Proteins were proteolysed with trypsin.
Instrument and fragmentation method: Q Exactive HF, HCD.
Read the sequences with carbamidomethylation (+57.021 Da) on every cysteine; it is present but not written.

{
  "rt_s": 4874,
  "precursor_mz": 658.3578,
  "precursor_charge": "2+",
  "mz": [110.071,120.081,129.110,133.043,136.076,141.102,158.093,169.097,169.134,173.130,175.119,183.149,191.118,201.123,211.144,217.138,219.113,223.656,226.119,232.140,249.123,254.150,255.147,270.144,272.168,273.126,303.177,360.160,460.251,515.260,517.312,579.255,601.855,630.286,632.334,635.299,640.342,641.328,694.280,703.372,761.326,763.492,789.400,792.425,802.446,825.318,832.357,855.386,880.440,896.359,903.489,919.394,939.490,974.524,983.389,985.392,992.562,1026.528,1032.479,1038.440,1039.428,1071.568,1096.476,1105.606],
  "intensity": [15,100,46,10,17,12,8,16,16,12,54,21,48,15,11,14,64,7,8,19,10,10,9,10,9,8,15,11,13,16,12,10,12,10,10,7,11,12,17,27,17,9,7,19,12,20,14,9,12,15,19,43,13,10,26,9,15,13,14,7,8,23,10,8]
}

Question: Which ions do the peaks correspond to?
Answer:
- y1 +R, 175.119
- y5, 517.312
- y6 +D, 632.334
- y7 +A, 703.372
- y8 +V, 802.446
- y9 +T, 903.489
- y10 +A, 974.524
- y11 +P, 1071.568
- y1-NH3, 158.093
- a2, 217.138

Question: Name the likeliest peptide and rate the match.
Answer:
1. IMPATVADATAVR (99%)

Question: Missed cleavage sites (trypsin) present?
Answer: No missed sites.